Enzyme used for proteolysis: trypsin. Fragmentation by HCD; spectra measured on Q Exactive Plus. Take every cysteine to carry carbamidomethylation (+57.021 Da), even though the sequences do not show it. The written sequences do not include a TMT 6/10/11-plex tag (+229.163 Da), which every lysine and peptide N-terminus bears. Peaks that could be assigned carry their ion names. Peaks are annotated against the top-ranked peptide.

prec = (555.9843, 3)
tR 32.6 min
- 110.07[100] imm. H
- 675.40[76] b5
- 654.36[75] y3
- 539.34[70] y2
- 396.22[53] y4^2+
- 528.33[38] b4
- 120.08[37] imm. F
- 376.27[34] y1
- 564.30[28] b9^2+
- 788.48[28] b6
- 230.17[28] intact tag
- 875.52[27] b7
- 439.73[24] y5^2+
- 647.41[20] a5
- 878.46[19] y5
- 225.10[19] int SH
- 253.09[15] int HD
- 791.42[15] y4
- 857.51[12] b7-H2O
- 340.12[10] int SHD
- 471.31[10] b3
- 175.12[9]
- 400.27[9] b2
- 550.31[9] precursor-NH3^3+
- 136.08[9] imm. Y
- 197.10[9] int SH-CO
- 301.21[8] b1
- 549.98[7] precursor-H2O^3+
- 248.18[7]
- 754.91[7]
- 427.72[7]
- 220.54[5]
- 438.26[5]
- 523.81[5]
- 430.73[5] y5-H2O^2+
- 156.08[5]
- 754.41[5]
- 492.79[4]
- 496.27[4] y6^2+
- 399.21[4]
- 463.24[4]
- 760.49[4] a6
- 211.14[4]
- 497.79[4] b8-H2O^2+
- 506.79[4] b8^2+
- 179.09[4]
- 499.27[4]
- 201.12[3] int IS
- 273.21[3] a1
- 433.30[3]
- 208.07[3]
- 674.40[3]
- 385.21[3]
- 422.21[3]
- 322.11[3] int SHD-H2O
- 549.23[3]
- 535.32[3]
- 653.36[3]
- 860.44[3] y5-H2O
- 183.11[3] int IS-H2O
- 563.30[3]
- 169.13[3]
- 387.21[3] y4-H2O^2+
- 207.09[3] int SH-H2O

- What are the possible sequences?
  {"AVAGFISHDYK": 0.99}

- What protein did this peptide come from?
  HD domain-containing protein (DQK91_13800, A0A6P1ZEQ1), residues 129 to 139.

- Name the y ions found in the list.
  y1, y2, y3, y4, y5 and y6.

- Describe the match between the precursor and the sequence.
  Using the theoretical m/z of 555.9837, one obtains an error of +1.1 ppm.

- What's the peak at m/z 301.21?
  m/z 301.21 is identified as b1, representing the first residue (A), charge 1+.